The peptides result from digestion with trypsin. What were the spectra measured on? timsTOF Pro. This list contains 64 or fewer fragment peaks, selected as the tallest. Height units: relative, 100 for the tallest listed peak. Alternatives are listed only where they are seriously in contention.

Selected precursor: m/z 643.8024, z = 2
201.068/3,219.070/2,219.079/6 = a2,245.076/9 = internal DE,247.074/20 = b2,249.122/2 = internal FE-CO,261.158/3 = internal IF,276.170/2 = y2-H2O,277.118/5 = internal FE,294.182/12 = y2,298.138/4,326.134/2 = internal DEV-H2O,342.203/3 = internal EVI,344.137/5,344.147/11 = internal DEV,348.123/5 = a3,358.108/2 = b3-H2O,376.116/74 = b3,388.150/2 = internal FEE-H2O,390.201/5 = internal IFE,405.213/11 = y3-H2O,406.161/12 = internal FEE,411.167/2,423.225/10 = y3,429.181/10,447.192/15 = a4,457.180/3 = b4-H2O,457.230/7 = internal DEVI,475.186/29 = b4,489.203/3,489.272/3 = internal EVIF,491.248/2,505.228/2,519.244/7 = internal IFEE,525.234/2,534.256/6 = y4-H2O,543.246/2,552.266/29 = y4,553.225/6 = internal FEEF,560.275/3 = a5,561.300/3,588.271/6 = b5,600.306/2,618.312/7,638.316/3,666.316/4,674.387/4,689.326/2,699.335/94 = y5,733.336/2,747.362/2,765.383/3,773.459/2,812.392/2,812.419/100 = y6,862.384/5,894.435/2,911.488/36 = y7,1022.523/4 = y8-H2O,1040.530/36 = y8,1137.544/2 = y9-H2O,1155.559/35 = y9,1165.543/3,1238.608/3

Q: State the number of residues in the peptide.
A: It contains 10 residues.

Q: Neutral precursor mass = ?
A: It is 1285.590 Da, since (m/z − 1.00728) × 2 gives that value.

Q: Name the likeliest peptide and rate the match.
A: MDEVIFEEFK [confident]

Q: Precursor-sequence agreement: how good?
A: That is an error of +0.2 ppm, since the calculated m/z is 643.8023.

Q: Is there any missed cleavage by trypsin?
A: The peptide contains none.

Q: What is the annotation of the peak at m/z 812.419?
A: For m/z 812.419, the assignment is y6: the last 6 residues (IFEEFK), charge 1+.

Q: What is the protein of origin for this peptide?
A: Transcription termination factor Rho (rho, A0A0H3CG88), residues 386 to 395.